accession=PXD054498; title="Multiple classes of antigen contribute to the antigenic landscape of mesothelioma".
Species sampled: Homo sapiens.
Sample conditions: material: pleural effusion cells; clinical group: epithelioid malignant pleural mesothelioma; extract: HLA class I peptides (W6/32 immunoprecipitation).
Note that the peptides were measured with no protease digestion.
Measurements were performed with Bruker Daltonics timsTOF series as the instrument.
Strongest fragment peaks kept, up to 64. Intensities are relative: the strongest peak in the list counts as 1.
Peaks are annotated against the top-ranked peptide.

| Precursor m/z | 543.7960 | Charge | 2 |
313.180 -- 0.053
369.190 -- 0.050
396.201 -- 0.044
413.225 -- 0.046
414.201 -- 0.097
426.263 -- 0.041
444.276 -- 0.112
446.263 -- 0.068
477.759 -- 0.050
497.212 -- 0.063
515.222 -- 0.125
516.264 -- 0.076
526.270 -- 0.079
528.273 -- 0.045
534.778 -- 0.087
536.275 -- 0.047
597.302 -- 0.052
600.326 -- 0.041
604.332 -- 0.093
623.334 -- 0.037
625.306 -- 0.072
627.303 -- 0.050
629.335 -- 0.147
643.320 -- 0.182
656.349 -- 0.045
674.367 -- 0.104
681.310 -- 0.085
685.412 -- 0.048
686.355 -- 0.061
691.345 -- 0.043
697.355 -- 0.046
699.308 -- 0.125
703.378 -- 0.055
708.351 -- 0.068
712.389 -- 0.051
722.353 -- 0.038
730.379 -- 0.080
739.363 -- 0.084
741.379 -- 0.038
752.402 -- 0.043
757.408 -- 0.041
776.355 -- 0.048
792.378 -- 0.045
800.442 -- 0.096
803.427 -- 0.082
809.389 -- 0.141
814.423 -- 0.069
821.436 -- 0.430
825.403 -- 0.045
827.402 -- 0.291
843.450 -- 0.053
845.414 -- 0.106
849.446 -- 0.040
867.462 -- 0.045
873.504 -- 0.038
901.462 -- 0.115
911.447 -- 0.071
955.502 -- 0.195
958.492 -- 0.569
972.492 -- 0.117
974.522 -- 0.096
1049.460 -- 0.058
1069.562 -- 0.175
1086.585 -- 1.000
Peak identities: 1086.585 precursor, 958.492 y8, 821.436 y7, 827.402 b7, 955.502 b8, 643.320 b5, 809.389 b7-H2O, 515.222 internal HFET, 444.276 y4, 674.367 y6, 414.201 b7++, 534.778 precursor-H2O++, 803.427 y7-H2O, 625.306 b5-H2O, 313.180 internal PSK, 413.225 b3, 656.349 y6-H2O, 396.201 b3-NH3, 426.263 y4-H2O, 722.353 b6-H2O
Assignment: KHFETPSKL
Conf.: 99%
Close rivals: -
Theoretical neutral mass: 1085.5869 Da; Precursor error: -8.7 ppm; Intensity explained: 56%; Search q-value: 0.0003; Species: Homo sapiens